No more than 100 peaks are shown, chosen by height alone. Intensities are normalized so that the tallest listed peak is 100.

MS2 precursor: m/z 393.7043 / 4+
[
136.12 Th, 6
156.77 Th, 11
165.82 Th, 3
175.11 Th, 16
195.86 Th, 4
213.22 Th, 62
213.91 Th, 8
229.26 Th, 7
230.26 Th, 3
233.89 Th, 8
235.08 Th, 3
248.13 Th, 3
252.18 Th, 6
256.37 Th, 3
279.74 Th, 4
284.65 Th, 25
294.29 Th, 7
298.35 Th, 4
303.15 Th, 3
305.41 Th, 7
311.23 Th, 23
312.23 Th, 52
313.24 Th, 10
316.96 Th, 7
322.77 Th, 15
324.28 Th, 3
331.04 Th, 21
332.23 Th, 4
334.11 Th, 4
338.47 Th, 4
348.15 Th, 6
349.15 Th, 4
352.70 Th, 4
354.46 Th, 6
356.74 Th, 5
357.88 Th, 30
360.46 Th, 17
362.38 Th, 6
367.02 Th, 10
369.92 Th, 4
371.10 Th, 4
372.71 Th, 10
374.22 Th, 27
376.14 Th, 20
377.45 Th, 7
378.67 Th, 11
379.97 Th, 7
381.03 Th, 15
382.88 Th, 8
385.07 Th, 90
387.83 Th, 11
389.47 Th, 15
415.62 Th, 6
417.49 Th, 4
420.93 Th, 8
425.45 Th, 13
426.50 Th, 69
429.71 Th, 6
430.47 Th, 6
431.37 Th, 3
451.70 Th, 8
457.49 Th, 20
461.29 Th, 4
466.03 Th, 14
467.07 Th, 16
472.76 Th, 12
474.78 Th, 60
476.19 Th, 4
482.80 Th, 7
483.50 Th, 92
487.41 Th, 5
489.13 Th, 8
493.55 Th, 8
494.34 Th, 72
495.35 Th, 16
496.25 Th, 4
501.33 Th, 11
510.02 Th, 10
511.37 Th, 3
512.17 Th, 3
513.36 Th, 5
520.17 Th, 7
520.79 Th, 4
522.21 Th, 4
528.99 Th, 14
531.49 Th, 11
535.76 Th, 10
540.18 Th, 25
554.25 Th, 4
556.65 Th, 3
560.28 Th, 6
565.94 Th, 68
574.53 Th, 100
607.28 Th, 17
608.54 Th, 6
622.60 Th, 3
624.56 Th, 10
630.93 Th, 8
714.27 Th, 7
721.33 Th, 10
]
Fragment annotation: 175.11 = y1 | 312.23 = y2 | 156.77 = y2²⁺ | 425.45 = y3 | 213.22 = y3²⁺ | 554.25 = y4 | 714.27 = y5 | 357.88 = y5²⁺ | 426.50 = y6²⁺ | 483.50 = y7²⁺ | 322.77 = y7³⁺ | 331.04 = b1 | 494.34 = b2 | 607.28 = b3 | 721.33 = b4 | 510.02 = b6²⁺ | 574.53 = b7²⁺ | 630.93 = b8²⁺ | 389.47 = parent-H2O⁴⁺ | 136.12 = immonium Y | 495.35 = b2 M+1
ID: [TMT6plex]-TYLNHC[Carbamidomethyl]ELHR
Estimated confidence: near certain
Elemental formula: C65[13C]4H107N20[15N]O19S
Mass error: +0.2 ppm
Bond coverage: 9 of 9
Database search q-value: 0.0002
Protein match: Follistatin-related protein 1 (FSTL1, Q12841)
Location: 72-81
Organism: Homo sapiens
Residues the ladder does not order: none

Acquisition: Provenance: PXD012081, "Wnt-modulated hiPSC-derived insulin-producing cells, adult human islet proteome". Sample: Homo sapiens. Recorded for this sample: run type: fraction series; material: hiPSC-derived pancreatic endocrine cells and adult pancreatic islets (mixed in TMT pool); extract: basic pH reversed-phase peptide fraction. The proteins underwent trypsin digestion. Which instrument and fragmentation? Orbitrap Fusion and CID. Fragment tolerance: 0.5 m/z.